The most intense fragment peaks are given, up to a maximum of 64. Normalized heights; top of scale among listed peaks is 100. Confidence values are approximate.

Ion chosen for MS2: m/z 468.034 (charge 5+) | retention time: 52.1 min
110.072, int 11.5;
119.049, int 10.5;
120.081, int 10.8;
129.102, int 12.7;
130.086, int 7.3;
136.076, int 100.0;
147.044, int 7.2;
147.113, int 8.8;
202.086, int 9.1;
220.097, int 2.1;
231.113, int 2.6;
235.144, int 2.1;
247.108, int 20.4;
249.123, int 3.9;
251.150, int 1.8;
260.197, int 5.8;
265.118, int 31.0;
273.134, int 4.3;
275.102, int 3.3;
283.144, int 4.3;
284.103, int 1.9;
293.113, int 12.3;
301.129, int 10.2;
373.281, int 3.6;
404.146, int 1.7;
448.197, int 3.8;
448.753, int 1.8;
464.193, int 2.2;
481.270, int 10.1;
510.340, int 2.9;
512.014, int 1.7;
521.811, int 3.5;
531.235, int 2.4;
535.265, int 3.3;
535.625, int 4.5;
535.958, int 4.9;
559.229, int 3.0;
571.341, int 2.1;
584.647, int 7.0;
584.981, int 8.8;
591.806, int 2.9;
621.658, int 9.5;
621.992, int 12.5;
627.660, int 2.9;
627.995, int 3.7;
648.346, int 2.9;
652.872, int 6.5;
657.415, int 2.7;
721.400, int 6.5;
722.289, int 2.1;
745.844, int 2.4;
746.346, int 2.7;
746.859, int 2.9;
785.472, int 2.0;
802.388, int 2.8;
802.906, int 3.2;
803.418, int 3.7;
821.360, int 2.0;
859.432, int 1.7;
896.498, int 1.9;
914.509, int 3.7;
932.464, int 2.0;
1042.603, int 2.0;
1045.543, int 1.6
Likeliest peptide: YEYEFYHYVKEQFHLLK [very high]
Molecular formula: C115H154N24O29
Intensity explained: 70%
From protein: Uronyl 2-sulfotransferase (UST, Q9Y2C2)
Measured neutral mass: 2335.134 Da
Order not fixed by the main ion series: Y1-E2
Annotated peaks: {"imm(H)": 110.072, "imm(F)": 120.081, "y1-H2O": 129.102, "y1-NH3": 130.086, "imm(Y)": 136.076, "y1": 147.113, "internal-HL": 251.150, "y2": 260.197, "a2": 265.118, "internal-YH-CO": 273.134, "b2-H2O": 275.102, "b2": 293.113, "internal-YH": 301.129, "y3": 373.281, "internal-FYH": 448.197, "y7-H2O++": 448.753, "internal-YHY": 464.193, "y11+++": 481.270, "y4": 510.340, "y8++": 521.811, "y12+++": 535.625, "y12+++ isotope": 535.958, "y9++": 571.341, "y13+++": 584.647, "y13+++ isotope": 584.981, "y14+++": 627.660, "y14+++ isotope": 627.995, "y10++": 652.872, "y5": 657.415, "y11++": 721.400, "y6": 785.472, "y7-H2O": 896.498, "y7": 914.509, "y8": 1042.603}

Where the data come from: Sample origin: Homo sapiens. Cleaved with trypsin. Fragmentation mode: HCD.